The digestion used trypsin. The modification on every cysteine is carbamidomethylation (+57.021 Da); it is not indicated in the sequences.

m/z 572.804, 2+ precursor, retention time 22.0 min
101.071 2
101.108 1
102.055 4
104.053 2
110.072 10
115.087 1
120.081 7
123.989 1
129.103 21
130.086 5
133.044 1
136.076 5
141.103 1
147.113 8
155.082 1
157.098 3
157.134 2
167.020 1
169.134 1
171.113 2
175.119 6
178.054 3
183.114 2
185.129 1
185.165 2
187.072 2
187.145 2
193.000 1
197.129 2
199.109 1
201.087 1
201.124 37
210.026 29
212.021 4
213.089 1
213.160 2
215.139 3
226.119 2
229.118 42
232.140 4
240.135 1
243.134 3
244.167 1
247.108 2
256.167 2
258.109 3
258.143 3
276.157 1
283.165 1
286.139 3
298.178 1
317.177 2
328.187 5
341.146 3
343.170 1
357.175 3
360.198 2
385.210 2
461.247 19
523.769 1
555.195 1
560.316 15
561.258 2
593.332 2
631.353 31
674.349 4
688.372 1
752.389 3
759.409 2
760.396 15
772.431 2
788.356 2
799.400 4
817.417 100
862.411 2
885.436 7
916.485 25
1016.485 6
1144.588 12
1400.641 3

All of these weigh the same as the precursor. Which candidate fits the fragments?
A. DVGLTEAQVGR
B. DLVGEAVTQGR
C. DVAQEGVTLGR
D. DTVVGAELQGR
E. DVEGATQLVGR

Chosen: B (DLVGEAVTQGR).

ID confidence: 99%
Marked peaks: y8 at 817.417; b2 at 229.118; a2 at 201.124; y6 at 631.353; y9 at 916.485; VG-CO internal at 129.103; y4 at 461.247; y7 at 760.396; y5 at 560.316; y1 at 175.119; b3 at 328.187; imm E at 102.055; y8-H2O at 799.400; y2 at 232.140; VG internal at 157.098; VGEA internal at 357.175; VGE internal at 286.139; GEA internal at 258.109; y3 at 360.198; GE internal at 187.072; imm Q at 101.071; LV-CO internal at 185.165; LV internal at 213.160; AV internal at 171.113; b4 at 385.210; EA internal at 201.087; y3-NH3 at 343.170